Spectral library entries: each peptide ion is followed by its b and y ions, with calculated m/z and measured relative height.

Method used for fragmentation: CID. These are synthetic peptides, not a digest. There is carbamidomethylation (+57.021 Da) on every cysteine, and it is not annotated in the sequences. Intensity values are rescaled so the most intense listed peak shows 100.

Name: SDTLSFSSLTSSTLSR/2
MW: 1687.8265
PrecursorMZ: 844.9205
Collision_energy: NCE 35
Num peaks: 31
262.151 13 y2
304.114 6 b3
375.235 9 y3
417.198 5 b4
476.283 19 y4
504.230 10 b5
519.775 1 y10 2+
563.315 45 y5
593.309 2 y11 2+
636.825 5 y12 2+
650.347 70 y6
651.298 21 b6
693.367 7 y13 2+
738.330 18 b7
743.891 9 y14 2+
751.394 100 y7
801.404 4 y15 2+
825.362 9 b8
864.479 31 y8
938.447 19 b9
951.511 56 y9
1038.543 85 y10
1039.494 39 b10
1126.526 11 b11
1185.611 45 y11
1213.558 6 b12
1272.643 40 y12
1314.606 4 b13
1385.727 3 y13
1427.690 9 b14
1514.722 5 b15

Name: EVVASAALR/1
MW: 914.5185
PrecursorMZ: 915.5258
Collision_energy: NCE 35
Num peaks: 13
288.203 4 y2
328.187 3 b3
359.240 7 y3
399.224 6 b4
430.277 12 y4
486.256 3 b5
517.309 5 y5
557.293 15 b6
588.346 7 y6
628.330 23 b7
687.415 7 y7
741.414 10 b8
786.483 100 y8

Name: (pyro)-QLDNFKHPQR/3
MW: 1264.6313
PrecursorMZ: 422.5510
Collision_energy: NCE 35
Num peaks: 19
175.119 5 y1
200.619 53 y3 2+
225.123 13 b2
269.148 15 y4 2+
303.178 16 y2
333.196 15 y5 2+
340.150 9 b3
400.230 100 y3
406.730 23 y6 2+
433.711 12 b7 2+
454.193 8 b4
463.751 27 y7 2+
482.238 1 b8 2+
521.265 31 y8 2+
537.289 22 y4
546.267 2 b9 2+
601.262 18 b5
665.384 1 y5
866.416 2 b7

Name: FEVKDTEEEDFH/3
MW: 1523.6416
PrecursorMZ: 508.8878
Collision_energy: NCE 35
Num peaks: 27
156.077 7 y1
252.644 1 b4 2+
277.118 29 b2
303.145 18 y2
310.158 1 b5 2+
338.632 2 y5 2+
360.682 2 b6 2+
376.187 5 b3
403.154 2 y6 2+
418.172 7 y3
425.203 16 b7 2+
453.677 3 y7 2+
489.724 43 b8 2+
547.215 14 y4
554.246 5 b9 2+
575.238 9 y9 2+
611.759 10 b10 2+
619.309 2 b5
624.773 100 y10 2+
676.257 23 y5
685.293 17 b11 2+
689.294 13 y11 2+
720.356 4 b6
805.300 2 y6
849.399 7 b7
978.441 2 b8
1021.375 2 y8

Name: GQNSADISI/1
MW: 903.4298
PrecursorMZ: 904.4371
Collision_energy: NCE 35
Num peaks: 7
387.162 2 b4
458.199 3 b5
573.226 8 b6
605.314 2 y6
686.310 100 b7
719.357 4 y7
773.342 28 b8

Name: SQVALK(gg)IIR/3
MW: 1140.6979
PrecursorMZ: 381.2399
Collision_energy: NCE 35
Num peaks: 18
175.119 11 y1
201.147 3 y3 2+
216.098 35 b2
288.203 28 y2
315.166 16 b3
322.216 41 y4 2+
371.216 23 b6 2+
386.203 3 b4
401.287 68 y3
414.277 35 y6 2+
427.758 7 b7 2+
463.811 100 y7 2+
484.300 4 b8 2+
499.287 22 b5
527.840 1 y8 2+
643.425 4 y4
741.425 1 b6
756.509 2 y5

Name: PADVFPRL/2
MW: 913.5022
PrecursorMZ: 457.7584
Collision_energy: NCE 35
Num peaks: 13
169.097 24 b2
284.124 47 b3
288.203 3 y2
383.193 38 b4
385.256 41 y3
392.211 19 b7 2+
409.232 10 y7 2+
530.261 14 b5
532.324 94 y4
631.393 34 y5
746.420 100 y6
783.415 3 b7
817.457 29 y7

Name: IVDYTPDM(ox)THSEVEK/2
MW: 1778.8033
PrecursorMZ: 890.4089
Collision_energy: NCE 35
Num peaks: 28
328.187 6 b3
375.224 3 y3
491.250 3 b4
504.266 2 y4
546.237 2 y9 2+
591.298 7 y5
592.298 15 b5
594.764 19 y10 2+
645.288 13 y11 2+
726.819 21 y12 2+
728.357 7 y6
752.835 6 b13 2+
784.333 36 y13 2+
804.377 2 b7
817.356 2 b14 2+
829.405 5 y7
833.867 6 y14 2+
976.440 8 y8
1091.467 3 y9
1188.520 100 y10
1189.519 60 b10
1276.551 2 b11
1289.568 19 y11
1405.594 3 b12
1452.631 2 y12
1504.662 5 b13
1567.658 4 y13
1633.705 3 b14

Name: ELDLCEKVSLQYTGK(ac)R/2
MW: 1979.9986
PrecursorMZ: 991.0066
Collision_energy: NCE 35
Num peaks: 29
345.224 2 y2
358.161 4 b3
402.246 10 y3
471.245 4 b4
503.294 18 y4
611.351 6 y10 2+
631.276 7 b5
666.357 36 y5
675.872 3 y11 2+
755.888 18 y12 2+
760.318 11 b6
794.416 42 y6
812.430 100 y13 2+
869.943 28 y14 2+
888.413 9 b7
903.951 1 b15 2+
907.500 32 y7
926.485 24 y15 2+
994.532 17 y8
1074.514 13 b9
1093.600 82 y9
1187.598 10 b10
1221.695 37 y10
1315.656 6 b11
1350.738 23 y11
1478.720 5 b12
1510.768 13 y12
1579.767 3 b13
1806.894 4 b15

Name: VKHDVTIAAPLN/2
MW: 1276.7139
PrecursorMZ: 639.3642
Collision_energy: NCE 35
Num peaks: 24
228.171 4 b2
246.145 2 y2
340.690 1 b6 2+
343.198 51 y3
397.232 2 b7 2+
414.235 20 y4
468.269 6 b9 2+
480.257 5 b4
485.272 12 y5
516.795 22 b10 2+
525.783 35 y10 2+
573.338 100 b11 2+
579.325 17 b5
589.830 3 y11 2+
598.356 5 y6
680.373 7 b6
699.404 11 y7
793.457 31 b7
798.472 2 y8
864.494 29 b8
935.531 89 b9
1032.584 5 b10
1050.558 11 y10
1145.668 9 b11

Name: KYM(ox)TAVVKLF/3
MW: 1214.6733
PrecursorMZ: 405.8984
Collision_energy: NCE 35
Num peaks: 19
166.086 9 y1
253.670 16 y4 2+
270.628 8 b4 2+
279.170 2 y2
292.166 32 b2
303.205 30 y5 2+
306.147 83 b5 2+
338.723 2 y6 2+
355.681 21 b6 2+
389.247 4 y7 2+
407.265 2 y3
439.201 1 b3
506.334 93 y4
525.804 7 b9 2+
540.249 19 b4
605.402 100 y5
611.286 25 b5
676.439 1 y6
710.354 4 b6

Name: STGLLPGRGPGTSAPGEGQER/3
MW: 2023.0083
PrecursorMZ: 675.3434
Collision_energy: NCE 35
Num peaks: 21
359.193 4 b4
386.683 8 y7 2+
472.277 13 b5
489.242 1 y4
547.801 2 b12 2+
569.329 1 b6
591.317 2 b13 2+
593.278 2 y12 2+
618.284 10 y5
621.789 2 y13 2+
626.836 21 b14 2+
728.350 2 y15 2+
768.394 6 b17 2+
772.358 20 y7
776.877 100 y16 2+
782.452 1 b8
833.419 25 y17 2+
843.396 2 y8
889.961 2 y18 2+
918.472 11 y19 2+
1252.664 3 b14

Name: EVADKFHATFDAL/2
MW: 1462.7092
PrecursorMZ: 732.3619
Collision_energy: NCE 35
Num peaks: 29
229.118 3 b2
300.155 3 b3
318.166 3 y3
415.182 7 b4
449.725 2 b8 2+
461.227 3 y8 2+
465.234 8 y4
500.248 5 b9 2+
525.274 7 y9 2+
543.277 12 b5
566.282 15 y5
573.783 12 b10 2+
582.788 7 y10 2+
618.306 38 y11 2+
631.296 100 b11 2+
637.319 13 y6
666.815 58 b12 2+
667.841 20 y12 2+
690.346 10 b6
774.378 20 y7
827.405 28 b7
898.442 28 b8
921.446 15 y8
999.489 18 b9
1049.542 15 y9
1146.558 10 b10
1164.568 12 y10
1235.605 17 y11
1261.585 3 b11

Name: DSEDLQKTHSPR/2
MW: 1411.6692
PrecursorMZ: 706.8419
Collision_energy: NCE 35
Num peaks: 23
272.172 14 y2
332.109 5 b3
359.204 32 y3
363.206 3 y6 2+
427.236 1 y7 2+
447.136 12 b4
483.778 36 y8 2+
496.263 41 y4
541.291 27 y9 2+
560.220 12 b5
597.310 82 y5
605.812 14 y10 2+
649.328 100 y11 2+
688.278 24 b6
725.405 49 y6
816.373 3 b7
853.464 34 y7
917.421 15 b8
966.548 11 y8
1054.480 15 b9
1081.575 4 y9
1141.512 15 b10
1238.565 3 b11